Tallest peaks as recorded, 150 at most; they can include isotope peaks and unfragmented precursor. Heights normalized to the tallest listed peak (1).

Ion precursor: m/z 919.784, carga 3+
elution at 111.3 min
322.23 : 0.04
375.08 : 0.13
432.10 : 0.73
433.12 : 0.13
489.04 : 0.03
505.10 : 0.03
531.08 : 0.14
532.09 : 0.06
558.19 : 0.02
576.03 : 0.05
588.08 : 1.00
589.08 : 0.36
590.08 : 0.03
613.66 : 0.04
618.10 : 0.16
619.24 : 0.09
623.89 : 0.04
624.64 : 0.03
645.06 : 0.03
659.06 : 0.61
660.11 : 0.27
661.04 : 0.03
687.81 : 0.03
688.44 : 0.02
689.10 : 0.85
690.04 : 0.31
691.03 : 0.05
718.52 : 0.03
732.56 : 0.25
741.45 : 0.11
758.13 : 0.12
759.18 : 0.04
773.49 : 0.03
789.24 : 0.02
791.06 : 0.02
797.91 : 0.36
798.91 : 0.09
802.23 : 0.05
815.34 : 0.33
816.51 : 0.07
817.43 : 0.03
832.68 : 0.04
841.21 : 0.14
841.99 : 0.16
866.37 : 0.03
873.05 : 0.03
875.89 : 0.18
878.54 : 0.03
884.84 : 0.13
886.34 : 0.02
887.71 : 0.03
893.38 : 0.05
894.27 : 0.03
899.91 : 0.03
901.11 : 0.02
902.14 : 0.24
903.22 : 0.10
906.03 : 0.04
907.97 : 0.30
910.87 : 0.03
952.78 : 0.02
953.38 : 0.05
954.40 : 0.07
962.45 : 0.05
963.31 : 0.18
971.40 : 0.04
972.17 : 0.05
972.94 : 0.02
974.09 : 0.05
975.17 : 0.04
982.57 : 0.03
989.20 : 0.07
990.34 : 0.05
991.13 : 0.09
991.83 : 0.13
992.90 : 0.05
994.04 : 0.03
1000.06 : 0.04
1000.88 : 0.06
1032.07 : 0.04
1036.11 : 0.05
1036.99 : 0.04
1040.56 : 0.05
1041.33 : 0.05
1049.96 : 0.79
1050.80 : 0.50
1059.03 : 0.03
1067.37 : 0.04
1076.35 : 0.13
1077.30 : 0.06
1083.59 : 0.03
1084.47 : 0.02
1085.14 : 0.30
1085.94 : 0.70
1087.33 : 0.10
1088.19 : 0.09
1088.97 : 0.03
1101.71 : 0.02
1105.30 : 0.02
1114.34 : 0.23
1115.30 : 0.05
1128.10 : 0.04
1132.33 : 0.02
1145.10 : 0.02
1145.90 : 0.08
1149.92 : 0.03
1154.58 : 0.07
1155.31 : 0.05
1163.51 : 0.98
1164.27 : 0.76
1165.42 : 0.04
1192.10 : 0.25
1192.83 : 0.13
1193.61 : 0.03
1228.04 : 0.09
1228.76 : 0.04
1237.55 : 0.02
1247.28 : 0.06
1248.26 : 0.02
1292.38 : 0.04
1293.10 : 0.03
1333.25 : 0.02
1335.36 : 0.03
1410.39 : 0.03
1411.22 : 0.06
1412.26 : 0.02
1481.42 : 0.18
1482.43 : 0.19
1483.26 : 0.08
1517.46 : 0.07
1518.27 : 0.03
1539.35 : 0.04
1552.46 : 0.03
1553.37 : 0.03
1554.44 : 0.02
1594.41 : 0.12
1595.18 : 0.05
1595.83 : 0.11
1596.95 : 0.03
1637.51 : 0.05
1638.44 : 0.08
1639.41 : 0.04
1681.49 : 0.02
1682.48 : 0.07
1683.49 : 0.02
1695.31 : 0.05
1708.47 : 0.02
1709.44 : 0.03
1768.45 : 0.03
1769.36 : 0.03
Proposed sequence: [+229.1629]-DC[+57.0215]LAPSTLC[+57.0215]SFLSSSSGVAGVGAER
Match probability: 99%
Monoisotopic mass: 2756.3312 Da; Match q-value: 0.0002; Protein: Calcium/calmodulin-dependent protein kinase type 1D (Camk1d, Q8BW96); Taxon: Mus musculus; Measured neutral mass: 2756.330 Da; Stretches of unproven order: D1-C2, P5-L8, S10-F11, E24-R25
Explained peaks:
- y3, 375.08
- y4, 432.10
- y5, 531.08
- y6, 588.08
- y7, 659.06
- y8, 758.13
- y9, 815.34
- y10, 902.14
- y11, 989.20
- y12, 1076.35
- b2, 505.10
- b3, 618.10
- b4, 689.10
- b8, 1087.33
- b9, 1247.28
- b11, 1481.42
- b12, 1594.41
- b12²⁺, 797.91
- b13, 1681.49
- b13²⁺, 841.21
- b14²⁺, 884.84
- b18²⁺, 1049.96
- b19²⁺, 1085.94
- b20²⁺, 1114.34
- b22²⁺, 1192.10
- b23²⁺, 1228.04
- b14-H2O²⁺, 875.89
- b21²⁺ or y13, 1163.51
- y4 iso1, 433.12
- y5 iso1, 532.09
- y6 iso1, 589.08
- y7 iso1, 660.11
- b4 iso1, 690.04
- y8 iso1, 759.18
- y9 iso1, 816.51
- y10 iso1, 903.22
- y11 iso1, 990.34
- y12 iso1, 1077.30
- b9 iso1, 1248.26
- b11 iso1, 1482.43

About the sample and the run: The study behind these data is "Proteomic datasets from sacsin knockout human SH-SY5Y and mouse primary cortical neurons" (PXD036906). Taxonomy: Mus musculus. Protease used: trypsin. Fragmentation type: CID. Fragment m/z values are accurate only to about 0.5.